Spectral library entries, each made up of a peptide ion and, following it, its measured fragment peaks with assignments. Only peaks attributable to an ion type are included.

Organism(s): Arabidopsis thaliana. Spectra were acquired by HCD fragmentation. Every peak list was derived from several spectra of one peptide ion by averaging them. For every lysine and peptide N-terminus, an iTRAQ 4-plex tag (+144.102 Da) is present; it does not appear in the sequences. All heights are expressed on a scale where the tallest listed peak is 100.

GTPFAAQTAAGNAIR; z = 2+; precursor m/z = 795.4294
145.109 / 21 [whole tag]
158.093 / 10 [y1-NH3]
174.136 / 51 [a1]
175.119 / 40 [y1]
200.105 / 3 [int(AQ)]
202.131 / 100 [b1]
217.134 / 45 [int(PF-CO)]
219.114 / 4 [int(FA)]
243.109 / 12 [int(AGN)]
245.129 / 31 [int(PF)]
271.177 / 6 [y2-NH3]
275.184 / 74 [a2]
285.168 / 14 [b2-H2O]
288.203 / 4 [y2]
303.179 / 66 [b2]
314.146 / 7 [int(AAGN)]
316.165 / 30 [int(PFA)]
359.236 / 6 [y3]
372.240 / 4 [a3]
382.223 / 15 [b3-H2O]
456.258 / 6 [y4-NH3]
515.261 / 2 [int(PFAAQ)]
519.305 / 26 [a4]
529.291 / 7 [b4-H2O]
530.305 / 11 [y5]
547.300 / 32 [b4]
590.346 / 5 [a5]
600.329 / 9 [b5-H2O]
601.341 / 13 [y6]
602.335 / 3 [y6 13C]
618.336 / 24 [b5]
672.377 / 20 [y7]
689.374 / 8 [b6]
773.427 / 26 [y8]
817.428 / 3 [b7]
884.463 / 9 [y9-NH3]
901.483 / 18 [y9]
972.524 / 29 [y10]
1043.560 / 24 [y11]
1190.626 / 10 [y12]
1287.683 / 16 [y13]
Reliability: 0.99

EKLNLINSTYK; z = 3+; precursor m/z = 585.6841
136.073 / 5 [imm Y]
145.105 / 8 [whole tag]
273.674 / 3 [b2 2+]
274.145 / 3 [b1]
291.209 / 26 [y1]
330.214 / 7 [b3 2+]
387.234 / 100 [b4 2+]
443.779 / 13 [b5 2+]
454.269 / 17 [y2]
500.323 / 4 [int(KLN)]
546.338 / 3 [b2]
555.312 / 6 [y3]
642.344 / 8 [y4]
643.337 / 3 [y4 13C]
659.417 / 2 [b3]
739.356 / 2 [y5-NH3]
756.386 / 5 [y5]
773.461 / 20 [b4]
886.538 / 4 [b5]
Reliability: 0.99